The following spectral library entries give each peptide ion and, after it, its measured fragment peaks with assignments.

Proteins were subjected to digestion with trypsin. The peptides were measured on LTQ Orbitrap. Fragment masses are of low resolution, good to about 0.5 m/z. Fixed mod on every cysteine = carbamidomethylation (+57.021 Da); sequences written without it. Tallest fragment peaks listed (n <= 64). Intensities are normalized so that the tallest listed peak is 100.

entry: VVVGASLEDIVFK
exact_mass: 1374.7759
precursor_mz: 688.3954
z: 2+
ions:
  288.31: 8
  294.34: 14  # y2
  387.27: 8
  388.43: 5
  393.42: 13  # y3
  398.64: 5
  426.38: 6  # b5
  438.53: 5
  465.29: 5
  500.62: 5
  506.63: 5
  513.19: 9  # b6
  523.28: 5
  568.43: 6
  571.88: 10
  581.48: 6
  589.37: 61  # y11++
  590.08: 12
  608.38: 5  # b7-H2O
  609.97: 5
  614.60: 11
  615.75: 5
  621.54: 15  # y5
  626.33: 15  # b7
  644.63: 7
  658.14: 6
  660.29: 6
  661.56: 5
  666.46: 9
  670.49: 18
  671.45: 6
  673.32: 7
  679.24: 100  # precursor-H2O++
  680.09: 49
  682.43: 20
  683.20: 6
  683.85: 11
  715.52: 8
  738.08: 7
  750.32: 20  # y6
  755.52: 12  # b8
  862.67: 9
  863.58: 10  # y7
  902.53: 4
  915.20: 7
  919.63: 23
  920.77: 7
  950.73: 32  # y8
  951.68: 7  # y8 iso1
  970.69: 7
  983.49: 11  # b10
  984.54: 5  # b10 iso1
  1021.43: 10  # y9
  1032.52: 5
  1069.90: 4
  1078.74: 22  # y10
  1082.61: 24  # b11
  1083.49: 6  # b11 iso1
  1087.58: 7
  1088.71: 4
  1177.54: 21  # y11
  1201.56: 8
  1229.06: 7
  1229.73: 12  # b12
How sure: 0.99

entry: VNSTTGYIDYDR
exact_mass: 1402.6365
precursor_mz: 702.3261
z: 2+
ions:
  254.35: 2
  301.11: 2  # b3
  385.22: 2  # b4-NH3
  396.73: 3
  453.38: 8  # y3
  467.34: 3
  482.61: 3
  485.29: 6  # b5-H2O
  492.40: 2
  500.47: 2
  502.36: 2
  503.17: 2
  510.32: 4
  524.28: 2
  527.51: 3
  538.41: 4
  567.68: 3
  568.37: 12  # y4
  580.84: 2
  586.88: 2
  596.13: 3
  624.60: 12
  635.20: 3
  649.29: 11
  652.64: 12
  653.58: 5
  656.25: 2
  657.67: 4
  658.60: 2
  662.35: 2
  667.27: 4
  670.44: 4
  671.38: 4
  675.25: 8
  676.12: 2
  679.60: 2
  681.30: 18  # y5
  683.58: 21
  684.54: 51
  685.61: 9
  686.91: 2
  687.82: 3
  692.85: 31
  693.68: 100  # precursor-H2O++
  723.35: 2  # b7
  752.47: 8
  753.48: 3
  818.67: 5
  819.46: 4
  836.38: 5  # b8
  844.48: 9  # y6
  866.50: 6
  896.63: 3
  901.43: 15  # y7
  902.45: 3  # y7 iso1
  950.85: 2
  951.61: 6  # b9
  1002.57: 11  # y8
  1003.70: 4  # y8 iso1
  1004.57: 3
  1052.50: 4
  1053.33: 2
  1103.62: 8  # y9
  1190.68: 15  # y10
How sure: 0.99